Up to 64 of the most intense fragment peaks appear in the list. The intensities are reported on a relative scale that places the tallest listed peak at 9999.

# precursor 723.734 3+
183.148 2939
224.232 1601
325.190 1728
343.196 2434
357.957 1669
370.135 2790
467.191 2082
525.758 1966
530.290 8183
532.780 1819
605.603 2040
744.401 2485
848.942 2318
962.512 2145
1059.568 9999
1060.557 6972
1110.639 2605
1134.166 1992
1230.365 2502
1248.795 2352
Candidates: {"KVDTIGLVFHPPNMFINVK": 0.60}
Measured neutral mass: 2168.180 Da
Peak assignments:
| m/z | ion |
|---|---|
| 325.190 | b3-H2O |
| 343.196 | b3 |
| 530.290 | y9^2+ |
| 848.942 | b15^2+ |
| 962.512 | y8 |
| 1059.568 | y9 |
| 1110.639 | b10 |

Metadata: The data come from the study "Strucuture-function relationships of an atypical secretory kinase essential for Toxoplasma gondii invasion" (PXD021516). This one is from Toxoplasma gondii GT1. Proteolytic enzyme: trypsin. The data come from Q Exactive Plus.